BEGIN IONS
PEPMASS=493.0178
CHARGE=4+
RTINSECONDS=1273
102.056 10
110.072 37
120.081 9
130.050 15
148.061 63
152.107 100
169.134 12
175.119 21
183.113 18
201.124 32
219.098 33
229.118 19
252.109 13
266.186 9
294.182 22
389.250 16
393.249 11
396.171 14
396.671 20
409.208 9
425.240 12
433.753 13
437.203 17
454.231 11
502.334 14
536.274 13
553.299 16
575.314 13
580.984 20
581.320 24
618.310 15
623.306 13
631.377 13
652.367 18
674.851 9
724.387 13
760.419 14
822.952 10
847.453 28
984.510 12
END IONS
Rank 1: IDPK[+68.0262]VLHNHSEELTLR
Estimated probability: 0.99
Competing matches: none found
Calculated monoisotopic mass: 1968.0429 Da | Bonds covered: 11 of 15 | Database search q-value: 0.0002 | Order taken from the database: I1-D2, P3-K4, H7-N8, T14-L15
Peak annotations: 175.119 -> y1, 389.250 -> y3, 502.334 -> y4, 631.377 -> y5, 760.419 -> y6, 847.453 -> y7, 984.510 -> y8, 618.310 -> y10++, 674.851 -> y11++, 724.387 -> y12++, 580.984 -> y14+++, 229.118 -> b2, 201.124 -> a2, 393.249 -> int(PK[+68.0262]V), 409.208 -> int(DPK[+68.0262]), 102.056 -> immonium E, 110.072 -> immonium H, 581.320 -> y14+++ isotope

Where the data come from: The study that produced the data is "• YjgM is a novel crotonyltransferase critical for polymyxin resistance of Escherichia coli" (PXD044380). Source species: Escherichia coli. Experimental condition: material: whole-cell protein; genotype: wild type; extract: crotonyl-lysine peptide enrichment. Proteolysis was carried out with trypsin. For these measurements the instrument was Q Exactive and fragmentation was done by HCD.